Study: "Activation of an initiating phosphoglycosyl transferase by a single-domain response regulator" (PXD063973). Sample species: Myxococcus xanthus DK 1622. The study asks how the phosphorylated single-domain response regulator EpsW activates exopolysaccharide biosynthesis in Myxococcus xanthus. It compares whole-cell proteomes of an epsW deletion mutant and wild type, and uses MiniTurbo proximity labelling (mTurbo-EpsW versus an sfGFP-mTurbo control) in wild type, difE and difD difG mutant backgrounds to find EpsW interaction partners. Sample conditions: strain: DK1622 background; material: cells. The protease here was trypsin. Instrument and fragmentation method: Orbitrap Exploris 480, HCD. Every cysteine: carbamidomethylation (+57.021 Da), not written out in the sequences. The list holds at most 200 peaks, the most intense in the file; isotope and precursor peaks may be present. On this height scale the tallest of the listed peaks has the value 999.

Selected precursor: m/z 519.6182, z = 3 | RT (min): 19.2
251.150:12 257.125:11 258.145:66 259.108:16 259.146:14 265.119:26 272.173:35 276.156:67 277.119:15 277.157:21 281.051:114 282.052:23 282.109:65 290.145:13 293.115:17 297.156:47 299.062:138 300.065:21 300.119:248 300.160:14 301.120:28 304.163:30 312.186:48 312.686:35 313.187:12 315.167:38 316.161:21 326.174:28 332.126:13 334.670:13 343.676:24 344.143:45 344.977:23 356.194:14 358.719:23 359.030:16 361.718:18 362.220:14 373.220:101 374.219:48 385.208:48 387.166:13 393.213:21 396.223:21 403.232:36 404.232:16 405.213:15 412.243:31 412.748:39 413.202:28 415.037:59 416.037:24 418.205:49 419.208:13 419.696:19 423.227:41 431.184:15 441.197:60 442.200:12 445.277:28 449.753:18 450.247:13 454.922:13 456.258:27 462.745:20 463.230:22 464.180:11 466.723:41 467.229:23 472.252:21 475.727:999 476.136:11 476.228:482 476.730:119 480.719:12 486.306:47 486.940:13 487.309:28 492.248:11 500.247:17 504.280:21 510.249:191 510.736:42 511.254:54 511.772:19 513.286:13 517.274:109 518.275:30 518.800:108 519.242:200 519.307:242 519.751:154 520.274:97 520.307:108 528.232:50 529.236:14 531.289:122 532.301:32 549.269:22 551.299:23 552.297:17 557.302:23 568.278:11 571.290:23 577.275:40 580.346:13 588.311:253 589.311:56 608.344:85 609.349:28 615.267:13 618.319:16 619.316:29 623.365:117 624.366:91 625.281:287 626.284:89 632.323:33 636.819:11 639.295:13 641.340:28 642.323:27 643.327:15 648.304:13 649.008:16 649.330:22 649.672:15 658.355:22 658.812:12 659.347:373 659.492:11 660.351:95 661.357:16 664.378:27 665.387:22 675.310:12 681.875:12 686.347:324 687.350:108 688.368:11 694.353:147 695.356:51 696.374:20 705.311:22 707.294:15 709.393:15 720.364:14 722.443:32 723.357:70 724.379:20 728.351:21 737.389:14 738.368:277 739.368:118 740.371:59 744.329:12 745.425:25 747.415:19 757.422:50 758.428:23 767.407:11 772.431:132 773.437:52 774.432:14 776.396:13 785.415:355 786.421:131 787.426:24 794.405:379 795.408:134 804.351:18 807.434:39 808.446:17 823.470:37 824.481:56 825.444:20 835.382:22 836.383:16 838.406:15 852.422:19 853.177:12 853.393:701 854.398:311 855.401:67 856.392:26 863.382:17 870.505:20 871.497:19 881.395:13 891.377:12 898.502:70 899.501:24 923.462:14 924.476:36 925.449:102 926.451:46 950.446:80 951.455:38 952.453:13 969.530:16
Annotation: 304.163 is y2, 403.232 is y3, 517.274 is y4, 588.311 is y5, 659.347 is y6, 772.431 is y7, 871.497 is y8, 551.299 is y10^2, 456.258 is b4, 557.302 is b5, 686.347 is b6, 343.676 is b6^2, 785.415 is b7, 393.213 is b7^2, 898.502 is b8, 449.753 is b8^2, 969.530 is b9, 500.247 is y4-NH3, 571.290 is y5-NH3, 641.340 is y6-H2O, 642.323 is y6-NH3, 334.670 is b6-H2O^2, 767.407 is b7-H2O, 658.355 is a6, 757.422 is a7, 870.505 is a8, 257.125 is int. AAN, 356.194 is int. AANV, 404.232 is y3 M+1, 518.275 is y4 M+1, 589.311 is y5 M+1, 643.327 is y6-NH3 M+1, 660.351 is y6 M+1, 661.357 is y6 M+2, 687.350 is b6 M+1, 758.428 is a7 M+1, 773.437 is y7 M+1, 786.421 is b7 M+1, 787.426 is b7 M+2, 899.501 is b8 M+1
Shortlist:
* IRADTEVLAANVER, 0.99
PTMs: none; Formula: C65H113N21O23; Matched intensity: 22%; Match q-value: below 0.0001; From protein: OmpA domain protein (MXAN_5194, Q1D1X6); Residues: 31-44; Neutral mass: 1555.833 Da; Stretches of unproven order: I1-D4, E13-R14